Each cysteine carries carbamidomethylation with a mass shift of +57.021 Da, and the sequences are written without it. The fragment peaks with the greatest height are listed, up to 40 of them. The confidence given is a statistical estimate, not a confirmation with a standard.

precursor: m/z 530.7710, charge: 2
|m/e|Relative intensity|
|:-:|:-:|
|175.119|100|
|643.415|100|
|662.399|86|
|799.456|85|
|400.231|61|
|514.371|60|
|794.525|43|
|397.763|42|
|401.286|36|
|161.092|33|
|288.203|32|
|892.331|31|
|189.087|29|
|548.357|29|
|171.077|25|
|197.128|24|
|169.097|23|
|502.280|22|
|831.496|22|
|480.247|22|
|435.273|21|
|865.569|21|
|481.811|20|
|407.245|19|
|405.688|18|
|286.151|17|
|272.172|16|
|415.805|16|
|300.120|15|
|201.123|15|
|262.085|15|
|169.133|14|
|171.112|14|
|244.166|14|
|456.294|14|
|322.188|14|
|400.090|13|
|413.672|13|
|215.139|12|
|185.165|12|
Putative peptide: TCHNLIFR
Assignment confidence: near certain, 99%
Runners-up: none found
Mods: only the fixed ones
Chemical formula: C46H73N15O12S
Monoisotopic mass: 1059.5284 Da
Error: -0.9 ppm
Explained intensity: 35%
Bond coverage: 7 of 7
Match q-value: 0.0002
Neutral mass: 1059.527 Da
Order not fixed by the main ion series: none
Fragment assignments:
ion	m/z
y1 +R	175.119
y2 +F	322.188
y3 +I	435.273
y4 +L	548.357
y5 +N	662.399
y6 +H	799.456
y6²⁺	400.231
y7²⁺ +C	480.247
b2 +TC	262.085

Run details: Sampled organism(s): Nicotiana benthamiana. Conditions of this sample: material: leaf; treatment: AZD-8055 (TOR inhibitor); dose: 10 µM. Digestion enzyme: trypsin. Which instrument and fragmentation? Q Exactive and HCD.